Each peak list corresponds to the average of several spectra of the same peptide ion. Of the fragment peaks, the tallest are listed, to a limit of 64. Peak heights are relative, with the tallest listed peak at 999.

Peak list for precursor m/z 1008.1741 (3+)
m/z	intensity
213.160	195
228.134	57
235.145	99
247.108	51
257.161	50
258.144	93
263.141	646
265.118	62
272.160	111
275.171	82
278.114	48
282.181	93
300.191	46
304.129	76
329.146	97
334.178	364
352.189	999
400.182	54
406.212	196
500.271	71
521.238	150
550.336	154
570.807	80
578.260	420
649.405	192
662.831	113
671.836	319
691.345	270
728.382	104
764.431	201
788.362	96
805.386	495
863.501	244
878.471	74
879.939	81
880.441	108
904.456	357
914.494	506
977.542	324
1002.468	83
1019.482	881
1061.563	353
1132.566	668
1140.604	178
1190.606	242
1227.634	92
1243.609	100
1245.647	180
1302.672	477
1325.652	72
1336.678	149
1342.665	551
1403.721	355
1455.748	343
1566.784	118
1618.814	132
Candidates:
- VSLIHVDVN[+0.9840]YSDLYTGLIDVNLGDMQK - 99%
Mods: deamidation on N9
Elemental formula: C134H212N32O45S
Matched intensity: 50%
Bond coverage: 18 of 26
Protein match: Universal stress protein A (uspA, P0AED0)
Location: 34-60
Explained peaks: y2 275.171; y3 406.212; y4 521.238; y5 578.260; y6 691.345; y7 805.386; y8 904.456; y9 1019.482; y10 1132.566; y11 1245.647; y12 1302.672; y13 1403.721; y14 1566.784; b3 300.191; b5 550.336; b6 649.405; b7 764.431; b8 863.501; y2-H2O 257.161; y2-NH3 258.144; y7-NH3 788.362; y11-H2O 1227.634; b3-H2O 282.181; internal NL 228.134; internal YT-H2O 247.108; internal YT 265.118; internal TGL 272.160; internal DVN 329.146; internal NLGD 400.182

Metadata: This sample is of Escherichia coli origin. Tandem mass spectra were obtained by HCD.